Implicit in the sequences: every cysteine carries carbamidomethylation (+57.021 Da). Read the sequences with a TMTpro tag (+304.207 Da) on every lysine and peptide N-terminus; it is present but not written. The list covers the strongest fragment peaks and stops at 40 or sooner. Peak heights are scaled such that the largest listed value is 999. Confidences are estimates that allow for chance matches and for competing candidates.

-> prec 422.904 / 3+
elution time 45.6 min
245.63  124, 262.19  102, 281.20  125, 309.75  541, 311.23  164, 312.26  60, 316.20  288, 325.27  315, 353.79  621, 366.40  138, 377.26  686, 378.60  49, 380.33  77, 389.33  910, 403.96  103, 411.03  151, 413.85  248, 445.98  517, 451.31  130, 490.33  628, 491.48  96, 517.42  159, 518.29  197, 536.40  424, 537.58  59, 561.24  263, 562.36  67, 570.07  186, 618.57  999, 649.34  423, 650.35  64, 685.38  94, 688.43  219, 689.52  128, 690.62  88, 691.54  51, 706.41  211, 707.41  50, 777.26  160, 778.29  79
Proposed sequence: GSSIGAIDSR (0.99)
Calculated monoisotopic mass: 1265.6900 Da | Intensity explained: 77% | Bond coverage: 6 of 9 | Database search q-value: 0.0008 | Peptide ends: one end was not made by the enzyme
Fragment matches:
m/z 618.57: y6
m/z 389.33: b6(2+)
m/z 377.26: y3
m/z 490.33: y4
m/z 353.79: b5(2+)
m/z 309.75: y6(2+)
m/z 445.98: b7(2+)
m/z 536.40: b3
m/z 649.34: b4
m/z 561.24: y5
m/z 688.43: b5-H2O
m/z 706.41: b5
m/z 518.29: b3-H2O
m/z 366.40: y7(2+)
m/z 689.52: b5-H2O iso1
m/z 281.20: y5(2+)
m/z 245.63: y4(2+)
m/z 262.19: y2
m/z 491.48: y4 iso1
m/z 380.33: b6-H2O(2+)
m/z 562.36: y5 iso1
m/z 650.35: b4 iso1
m/z 537.58: b3 iso1
m/z 707.41: b5 iso1

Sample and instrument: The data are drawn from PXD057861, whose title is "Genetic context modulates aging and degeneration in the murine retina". Derived from Mus musculus. Recorded for this sample: material: retina; mixed conditions: nine mouse strains at 4, 12 and 18 months, both sexes, plus pooled carrier channel. Enzymatic digestion was performed using trypsin. The peptide ions were fragmented by CID; the mass spectrometer was Orbitrap Eclipse. Expect fragment mass errors of up to 0.5 m/z.